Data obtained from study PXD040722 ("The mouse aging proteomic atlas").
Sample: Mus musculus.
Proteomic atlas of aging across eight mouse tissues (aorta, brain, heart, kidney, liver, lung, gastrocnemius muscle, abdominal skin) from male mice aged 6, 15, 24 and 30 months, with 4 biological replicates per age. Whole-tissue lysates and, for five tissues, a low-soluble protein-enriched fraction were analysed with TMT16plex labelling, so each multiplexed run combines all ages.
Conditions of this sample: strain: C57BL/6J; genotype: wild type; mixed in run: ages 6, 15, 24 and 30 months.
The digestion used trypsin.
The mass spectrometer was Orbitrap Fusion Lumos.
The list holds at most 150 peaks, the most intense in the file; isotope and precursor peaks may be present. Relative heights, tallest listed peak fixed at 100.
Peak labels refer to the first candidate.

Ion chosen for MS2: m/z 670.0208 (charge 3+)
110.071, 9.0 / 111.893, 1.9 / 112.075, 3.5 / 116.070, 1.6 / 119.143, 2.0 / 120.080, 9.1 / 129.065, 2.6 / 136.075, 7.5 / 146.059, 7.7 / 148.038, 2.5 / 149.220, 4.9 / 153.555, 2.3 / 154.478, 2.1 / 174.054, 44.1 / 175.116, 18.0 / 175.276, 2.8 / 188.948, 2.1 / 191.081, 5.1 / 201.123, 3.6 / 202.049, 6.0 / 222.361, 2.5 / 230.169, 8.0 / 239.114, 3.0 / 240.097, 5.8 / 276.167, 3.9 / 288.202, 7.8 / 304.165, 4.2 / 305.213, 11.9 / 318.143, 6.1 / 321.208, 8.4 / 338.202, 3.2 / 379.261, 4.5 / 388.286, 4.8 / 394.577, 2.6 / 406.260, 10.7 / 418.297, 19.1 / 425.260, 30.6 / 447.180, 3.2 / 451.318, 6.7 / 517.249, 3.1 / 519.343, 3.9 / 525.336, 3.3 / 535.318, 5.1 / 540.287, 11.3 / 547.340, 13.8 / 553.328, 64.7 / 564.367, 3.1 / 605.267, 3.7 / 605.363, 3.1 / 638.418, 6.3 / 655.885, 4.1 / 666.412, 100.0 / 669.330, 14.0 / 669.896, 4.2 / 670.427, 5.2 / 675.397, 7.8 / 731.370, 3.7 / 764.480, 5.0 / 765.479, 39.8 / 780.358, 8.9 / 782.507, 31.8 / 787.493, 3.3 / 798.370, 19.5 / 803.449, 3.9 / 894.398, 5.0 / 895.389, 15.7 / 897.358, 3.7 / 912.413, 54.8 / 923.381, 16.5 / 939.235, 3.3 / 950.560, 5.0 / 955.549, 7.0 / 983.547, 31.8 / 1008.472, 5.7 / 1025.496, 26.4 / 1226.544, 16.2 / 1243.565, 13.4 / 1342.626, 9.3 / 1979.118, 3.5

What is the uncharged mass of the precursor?
2007.041 Da, found by subtracting 1.00728 from the m/z and multiplying the difference by 3.

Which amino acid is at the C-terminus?
Arginine [R].

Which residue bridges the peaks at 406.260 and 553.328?
Subtraction gives 147.068, which matches the residue mass of phenylalanine (F) (147.068).

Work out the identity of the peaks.
110.071 (H immonium), 120.080 (F immonium), 175.116 (y1), 288.202 (y2), 305.213 (tag ion), 318.143 (internal-VW[+31.9898]), 406.260 (b1), 425.260 (y3), 525.336 (a2), 535.318 (b2-H2O), 540.287 (y4), 553.328 (b2), 638.418 (a3), 666.412 (b3), 765.479 (b4), 780.358 (y6-H2O), 798.370 (y6), 894.398 (y7-H2O), 895.389 (y7-NH3), 912.413 (y7), 955.549 (a5), 983.547 (b5), 1008.472 (y8-NH3), 1025.496 (y8), 1226.544 (y9-NH3), 1243.565 (y9), 1342.626 (y10)

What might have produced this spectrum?
1. [+304.2071]-TFLVW[+31.9898]INEEDHLR (prob. 0.90)

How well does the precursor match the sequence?
Error +1.0 ppm vs. calculated m/z 670.0202.

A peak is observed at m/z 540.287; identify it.
The peak at m/z 540.287 is assigned to y4, which represents the last 4 residues (DHLR), charge 1+.

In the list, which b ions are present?
b1, b2, b3, b4 and b5.